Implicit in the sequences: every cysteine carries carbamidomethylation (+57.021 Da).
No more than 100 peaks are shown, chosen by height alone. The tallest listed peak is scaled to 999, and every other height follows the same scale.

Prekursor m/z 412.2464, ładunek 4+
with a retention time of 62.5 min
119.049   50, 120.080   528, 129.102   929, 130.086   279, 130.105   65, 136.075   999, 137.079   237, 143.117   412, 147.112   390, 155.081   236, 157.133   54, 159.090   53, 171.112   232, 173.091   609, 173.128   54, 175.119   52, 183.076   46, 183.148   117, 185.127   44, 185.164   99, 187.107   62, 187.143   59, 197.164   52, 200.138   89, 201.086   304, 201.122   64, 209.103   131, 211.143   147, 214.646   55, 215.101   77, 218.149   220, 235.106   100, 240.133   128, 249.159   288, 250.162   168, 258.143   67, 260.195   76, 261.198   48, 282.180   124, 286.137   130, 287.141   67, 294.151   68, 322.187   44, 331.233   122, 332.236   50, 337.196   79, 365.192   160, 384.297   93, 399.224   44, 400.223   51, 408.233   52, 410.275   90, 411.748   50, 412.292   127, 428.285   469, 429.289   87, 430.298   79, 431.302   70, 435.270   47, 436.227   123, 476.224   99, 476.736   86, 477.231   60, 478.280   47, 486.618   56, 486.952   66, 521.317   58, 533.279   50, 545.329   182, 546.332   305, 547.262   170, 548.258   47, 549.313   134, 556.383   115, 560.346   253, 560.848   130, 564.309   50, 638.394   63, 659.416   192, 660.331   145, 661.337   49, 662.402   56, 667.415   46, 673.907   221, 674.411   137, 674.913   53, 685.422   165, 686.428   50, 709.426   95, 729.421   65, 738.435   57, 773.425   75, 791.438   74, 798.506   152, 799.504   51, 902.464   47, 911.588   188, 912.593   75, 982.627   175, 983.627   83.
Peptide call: VAEAGVHALIEKPLAK
Match confidence: 99%
PTMs: none | Molecular formula: C75H128N20O21 | Calculated mass: 1644.9563 Da | Bond coverage: 13 of 15 | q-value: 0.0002 | Precursor neutral mass: 1644.956 Da | Residues the ladder does not order: V1-A2, G5-V6
Interpreted peaks:
y1	147.112
y2	218.149
y3	331.233
y4	428.285
y4^2	214.646
y5	556.383
y6	685.422
y7	798.506
y8	911.588
y9	982.627
y10^2	560.346
y12^2	638.394
y13^2	673.907
y14^2	738.435
b2	171.112
y1-H2O	129.102
y1-NH3	130.086
y2-H2O	200.138
y2-NH3	201.122
y4-H2O	410.275
y6-H2O	667.415
y14-H2O^2	729.421
a2	143.117
PLA internal	282.180
HAL internal	322.187
AGVH internal	365.192
HALI internal	435.270
y1-H2O M+1	130.105
y3 M+1	332.236
y4 M+1	429.289
y10^2 M+1	560.848
y13^2 M+1	674.411
y13^2 M+2	674.913
y6 M+1	686.428
y7 M+1	799.504
y8 M+1	912.593
y9 M+1	983.627

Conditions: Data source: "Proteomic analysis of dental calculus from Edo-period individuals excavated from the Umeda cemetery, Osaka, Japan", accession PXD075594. The sample: organism: Homo sapiens; material: dental calculus (archaeological). Protease: trypsin. MS2 spectra: HCD, acquired on Q Exactive Plus.